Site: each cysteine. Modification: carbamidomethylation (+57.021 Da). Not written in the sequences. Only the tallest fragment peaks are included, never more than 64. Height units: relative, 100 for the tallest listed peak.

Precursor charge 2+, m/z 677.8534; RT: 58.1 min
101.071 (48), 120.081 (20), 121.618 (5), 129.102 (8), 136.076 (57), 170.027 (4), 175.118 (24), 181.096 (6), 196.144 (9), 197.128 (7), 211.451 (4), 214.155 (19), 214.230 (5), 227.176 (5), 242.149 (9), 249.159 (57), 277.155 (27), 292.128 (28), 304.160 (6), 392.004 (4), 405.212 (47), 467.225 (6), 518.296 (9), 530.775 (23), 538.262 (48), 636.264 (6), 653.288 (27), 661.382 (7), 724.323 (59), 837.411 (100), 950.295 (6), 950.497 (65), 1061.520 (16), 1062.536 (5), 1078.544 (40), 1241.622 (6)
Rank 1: LYQILADAYER [almost certain, 99%]
Monoisotopic mass: 1353.6929 Da
Matched intensity: 89%
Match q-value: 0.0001
Protein match: Nephrocystin 3-like N-terminal domain-containing protein (ASPBRDRAFT_211648, A0A1L9U3L0)
Taxon: Aspergillus brasiliensis
Measured neutral mass: 1353.692 Da
Assigned peaks: 175.118 [y1] | 304.160 [y2] | 467.225 [y3] | 538.262 [y4] | 653.288 [y5] | 724.323 [y6] | 837.411 [y7] | 950.497 [y8] | 1078.544 [y9] | 1241.622 [y10] | 277.155 [b2] | 405.212 [b3] | 518.296 [b4] | 636.264 [y5-NH3] | 1061.520 [y9-NH3] | 530.775 [y9-H2O^2] | 249.159 [a2] | 214.155 [internal QI-CO] | 227.176 [internal IL] | 242.149 [internal QI] | 292.128 [internal YQ] | 101.071 [Imm-Q] | 136.076 [Imm-Y]

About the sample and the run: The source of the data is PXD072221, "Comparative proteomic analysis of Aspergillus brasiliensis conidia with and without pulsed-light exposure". The analysed material came from Aspergillus brasiliensis CBS 101740. Recorded for this sample: strain: CBS 101740; material: conidia; treatment: pulsed light; dose: 1.24 J/cm2. Digestion enzyme: trypsin. Acquisition was done on Q Exactive HF.